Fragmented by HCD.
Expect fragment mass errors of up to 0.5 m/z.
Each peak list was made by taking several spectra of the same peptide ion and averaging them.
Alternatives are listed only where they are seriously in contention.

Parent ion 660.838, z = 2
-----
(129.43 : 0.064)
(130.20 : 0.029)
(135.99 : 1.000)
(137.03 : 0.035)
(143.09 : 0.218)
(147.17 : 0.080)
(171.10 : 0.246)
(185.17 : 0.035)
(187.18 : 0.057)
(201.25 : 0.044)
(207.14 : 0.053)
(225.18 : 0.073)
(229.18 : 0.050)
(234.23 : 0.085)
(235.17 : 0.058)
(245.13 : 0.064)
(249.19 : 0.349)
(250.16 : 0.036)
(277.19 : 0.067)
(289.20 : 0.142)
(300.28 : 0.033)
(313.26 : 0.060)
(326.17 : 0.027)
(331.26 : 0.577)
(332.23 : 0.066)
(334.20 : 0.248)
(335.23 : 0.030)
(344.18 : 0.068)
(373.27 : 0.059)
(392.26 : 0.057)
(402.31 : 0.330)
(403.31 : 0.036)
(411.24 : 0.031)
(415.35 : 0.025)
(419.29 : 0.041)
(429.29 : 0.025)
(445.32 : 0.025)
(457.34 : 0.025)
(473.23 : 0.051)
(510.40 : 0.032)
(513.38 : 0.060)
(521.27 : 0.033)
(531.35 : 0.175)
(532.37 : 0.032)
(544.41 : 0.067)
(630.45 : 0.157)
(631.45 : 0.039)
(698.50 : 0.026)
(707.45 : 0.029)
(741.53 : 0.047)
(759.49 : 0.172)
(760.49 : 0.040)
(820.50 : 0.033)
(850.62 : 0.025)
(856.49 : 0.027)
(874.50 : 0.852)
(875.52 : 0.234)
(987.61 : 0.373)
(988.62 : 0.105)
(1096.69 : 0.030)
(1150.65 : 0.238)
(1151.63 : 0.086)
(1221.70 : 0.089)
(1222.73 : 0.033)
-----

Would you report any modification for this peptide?
No, none to report.

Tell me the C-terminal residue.
Lysine (K)

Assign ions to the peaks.
135.99 (imm Y) | 143.09 (a2) | 147.17 (y1) | 171.10 (b2) | 234.23 (y2) | 313.26 (y3-H2O) | 331.26 (y3) | 334.20 (b3) | 402.31 (y4) | 403.31 (y4 M+1) | 419.29 (a4) | 429.29 (b4-H2O) | 513.38 (y5-H2O) | 531.35 (y5) | 532.37 (y5 M+1) | 544.41 (b5-H2O) | 630.45 (y6) | 631.45 (y6 M+1) | 741.53 (y7-H2O) | 759.49 (y7) | 760.49 (y7 M+1) | 856.49 (y8-H2O) | 874.50 (y8) | 875.52 (y8 M+1) | 987.61 (y9) | 988.62 (y9 M+1) | 1150.65 (y10) | 1151.63 (y10 M+1) | 1221.70 (y11) | 1222.73 (y11 M+1)

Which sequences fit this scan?
VAYIDEVEAPSK
Est. probability: 99%
Could also be: -

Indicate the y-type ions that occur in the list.
y1, y2, y3, y4, y5, y6, y7, y8, y9, y10 and y11.

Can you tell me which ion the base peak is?
m/z: 135.99 | Ion: imm Y | Description: the immonium ion of tyrosine